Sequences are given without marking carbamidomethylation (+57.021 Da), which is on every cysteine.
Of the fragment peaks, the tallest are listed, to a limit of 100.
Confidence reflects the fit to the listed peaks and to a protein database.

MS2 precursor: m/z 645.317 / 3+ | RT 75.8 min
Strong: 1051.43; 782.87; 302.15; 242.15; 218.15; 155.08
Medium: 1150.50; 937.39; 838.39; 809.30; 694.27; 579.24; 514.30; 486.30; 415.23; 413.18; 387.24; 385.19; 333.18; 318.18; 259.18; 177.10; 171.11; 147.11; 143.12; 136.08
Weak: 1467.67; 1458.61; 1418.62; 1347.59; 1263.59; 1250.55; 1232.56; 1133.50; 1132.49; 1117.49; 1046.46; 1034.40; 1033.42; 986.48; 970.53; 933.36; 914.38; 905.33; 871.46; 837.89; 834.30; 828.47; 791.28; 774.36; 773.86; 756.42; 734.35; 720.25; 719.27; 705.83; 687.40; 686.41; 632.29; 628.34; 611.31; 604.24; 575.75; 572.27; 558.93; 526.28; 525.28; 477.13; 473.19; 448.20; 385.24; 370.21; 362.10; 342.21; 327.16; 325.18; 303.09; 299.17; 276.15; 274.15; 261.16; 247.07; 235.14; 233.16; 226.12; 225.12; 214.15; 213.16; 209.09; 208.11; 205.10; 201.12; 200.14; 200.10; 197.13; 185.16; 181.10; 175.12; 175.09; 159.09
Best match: AGLQPGFLVNKDDMDDAK, 0.99
Chemical formula: C83H132N22O29S | Theoretical neutral mass: 1932.9251 Da | Matched intensity: 73% | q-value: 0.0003 | Observed mass: 1932.929 Da | Order taken from the database: A1-L3
Fragment ions: 143.12 = internal-GL-CO; 147.11 = y1; 155.08 = internal-PG; 171.11 = internal-GL; 177.10 = internal-GF-CO; 185.16 = internal-LV-CO; 200.14 = y2-H2O; 201.12 = y2-NH3; 205.10 = internal-GF; 213.16 = internal-LV; 214.15 = a3; 218.15 = y2; 226.12 = internal-QP; 233.16 = internal-FL-CO; 242.15 = b3; 247.07 = internal-DM; 261.16 = internal-FL; 299.17 = internal-GLQ; 302.15 = internal-PGF; 318.18 = internal-GFL; 333.18 = y3; 342.21 = a4; 362.10 = internal-DDM; 370.21 = b4; 415.23 = internal-PGFL; 448.20 = y4; 477.13 = internal-DDMD; 514.30 = internal-PGFLV; 575.75 = y10++; 579.24 = y5; 632.29 = y11++; 694.27 = y6; 705.83 = y12++; 734.35 = y13++; 773.86 = y14-H2O++; 774.36 = y14-NH3++; 782.87 = y14++; 791.28 = y7-H2O; 809.30 = y7; 837.89 = y15-H2O++; 838.39 = y15-NH3++; 937.39 = y8; 1033.42 = y9-H2O; 1034.40 = y9-NH3; 1051.43 = y9; 1132.49 = y10-H2O; 1150.50 = y10; 1263.59 = y11; 1467.67 = y13

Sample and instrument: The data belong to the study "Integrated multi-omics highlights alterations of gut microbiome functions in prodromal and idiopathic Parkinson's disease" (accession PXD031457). Multi-omics study (metagenomics, metatranscriptomics, metabolomics and metaproteomics) of fecal microbiomes from people with Parkinson's disease, people with idiopathic REM sleep behaviour disorder (a prodrome of Parkinson's disease) and healthy controls. These runs are label-free metaproteomics of stool samples, aimed at functional differences of the gut microbiome between the groups. Experimental condition: organism: human gut metagenome; material: feces. Cleaved with trypsin. Note that the instrument was Q Exactive HF.